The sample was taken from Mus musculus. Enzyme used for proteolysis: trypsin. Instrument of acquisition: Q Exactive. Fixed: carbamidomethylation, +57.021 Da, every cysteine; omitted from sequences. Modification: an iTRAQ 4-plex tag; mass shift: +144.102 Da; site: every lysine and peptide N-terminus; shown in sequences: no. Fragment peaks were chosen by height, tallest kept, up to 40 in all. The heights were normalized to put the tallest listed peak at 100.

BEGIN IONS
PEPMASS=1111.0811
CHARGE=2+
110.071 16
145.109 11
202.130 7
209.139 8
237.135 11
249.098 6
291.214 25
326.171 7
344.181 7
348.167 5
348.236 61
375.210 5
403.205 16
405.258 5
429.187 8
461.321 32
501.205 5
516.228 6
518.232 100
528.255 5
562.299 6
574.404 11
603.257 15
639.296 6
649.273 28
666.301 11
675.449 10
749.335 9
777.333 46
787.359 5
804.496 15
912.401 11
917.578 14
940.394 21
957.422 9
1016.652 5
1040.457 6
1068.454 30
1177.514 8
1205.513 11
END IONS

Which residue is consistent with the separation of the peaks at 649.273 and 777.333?
Subtraction gives 128.060, which matches the residue mass of glutamine (Q) (128.059).

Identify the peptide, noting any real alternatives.
GSNDMQYQHVIETLIGK
Est. probability: 0.99

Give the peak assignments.
imm. H 110.07
cleaved tag 145.11
b1 202.13
HV-CO internal 209.14
HV internal 237.14
y1 291.21
IET-H2O internal 326.17
IET internal 344.18
y2 348.24
a3 375.21
b3 403.21
YQH internal 429.19
y3 461.32
b4-NH3 501.21
b4 518.23
YQHV internal 528.26
y4 574.40
b9^2+ 603.26
b5 649.27
y5 675.45
a6 749.34
b6 777.33
y6 804.50
a7 912.40
y7 917.58
b7 940.39
y8 1016.65
a8 1040.46
b8 1068.45
a9 1177.51
b9 1205.51

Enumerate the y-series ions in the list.
y1, y2, y3, y4, y5, y6, y7 and y8.